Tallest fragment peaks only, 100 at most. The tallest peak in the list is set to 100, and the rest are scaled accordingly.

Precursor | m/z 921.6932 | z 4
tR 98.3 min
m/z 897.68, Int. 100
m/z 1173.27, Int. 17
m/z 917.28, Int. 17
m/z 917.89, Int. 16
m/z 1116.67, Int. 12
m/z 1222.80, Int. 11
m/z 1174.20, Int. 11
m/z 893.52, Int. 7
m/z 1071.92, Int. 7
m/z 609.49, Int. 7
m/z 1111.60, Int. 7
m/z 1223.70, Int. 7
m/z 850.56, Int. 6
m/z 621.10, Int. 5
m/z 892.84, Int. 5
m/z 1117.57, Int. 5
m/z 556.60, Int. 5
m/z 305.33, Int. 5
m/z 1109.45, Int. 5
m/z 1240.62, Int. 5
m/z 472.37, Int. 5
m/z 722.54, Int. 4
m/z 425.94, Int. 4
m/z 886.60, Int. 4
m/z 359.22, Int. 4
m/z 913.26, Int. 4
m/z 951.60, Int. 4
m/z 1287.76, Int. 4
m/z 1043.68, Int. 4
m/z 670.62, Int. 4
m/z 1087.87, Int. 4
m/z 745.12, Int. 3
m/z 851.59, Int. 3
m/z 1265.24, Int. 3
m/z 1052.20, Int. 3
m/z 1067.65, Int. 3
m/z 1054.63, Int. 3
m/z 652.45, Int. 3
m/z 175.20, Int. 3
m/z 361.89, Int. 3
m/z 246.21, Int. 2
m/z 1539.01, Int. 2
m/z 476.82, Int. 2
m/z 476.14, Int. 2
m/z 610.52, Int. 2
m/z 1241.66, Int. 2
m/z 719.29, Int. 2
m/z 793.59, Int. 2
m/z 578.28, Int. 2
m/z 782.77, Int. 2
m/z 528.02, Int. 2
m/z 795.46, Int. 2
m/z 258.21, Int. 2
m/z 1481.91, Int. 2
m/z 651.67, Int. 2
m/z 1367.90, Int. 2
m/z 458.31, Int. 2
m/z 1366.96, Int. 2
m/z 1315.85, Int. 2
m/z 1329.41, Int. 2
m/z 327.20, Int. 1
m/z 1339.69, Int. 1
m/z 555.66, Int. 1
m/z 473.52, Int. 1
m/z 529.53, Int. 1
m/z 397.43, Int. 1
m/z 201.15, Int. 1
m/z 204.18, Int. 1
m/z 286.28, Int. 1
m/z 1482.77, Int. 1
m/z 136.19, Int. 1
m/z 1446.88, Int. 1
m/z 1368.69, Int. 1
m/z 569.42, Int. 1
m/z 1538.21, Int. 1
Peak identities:
175.20 y1+
246.21 y2+
258.21 b2+
305.33 y5++
359.22 y3+
361.89 y6++
425.94 y8++
472.37 y4+
473.52 y4+ M+1
609.49 y5+
610.52 y5+ M+1
621.10 y12++
652.45 b12-H3PO4++
670.62 y13++
722.54 y6+
850.56 y8+
851.59 y8+ M+1
897.68 prec-H3PO4++++
917.28 prec-H2O++++
951.60 y9+
1052.20 b18++
1054.63 y10+
1067.65 b19-H3PO4++
1111.60 y11+
1116.67 b19++
1173.27 b20++
1222.80 b21++
1240.62 y12+
1241.66 y12+ M+1
1265.24 y23++
Possible sequences:
- RTSMGGT[Phospho]QQQFVEGVRMEEIVEGCTGALHILAR (confidence 0.45)
- RTS[Phospho]MGGTQQQFVEGVRMEEIVEGCTGALHILAR (confidence 0.40)
- RT[Phospho]SMGGTQQQFVEGVRMEEIVEGCTGALHILAR (confidence 0.05)
These differ only in where the modification sits.
Protein's organism: Mus musculus | Neutral mass: 3682.744 Da

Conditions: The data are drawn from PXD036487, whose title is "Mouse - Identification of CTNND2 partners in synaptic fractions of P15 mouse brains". The sample derives from Mus musculus. The study seeks binding partners of the synaptic protein CTNND2 (delta-catenin) in developing synapses. Synaptic membrane fractions from postnatal day 15 mouse brains were immunoprecipitated with an anti-CTNND2 antibody or control rabbit IgG, and the bound proteins were identified by LC-MS/MS. Conditions of this sample: strain: Swiss; material: brain synaptic membrane fraction; time: postnatal day 15. Digestion protease: trypsin. Mass spectrometer Orbitrap Fusion, fragmentation HCD. Fragment m/z values are accurate only to about 0.5.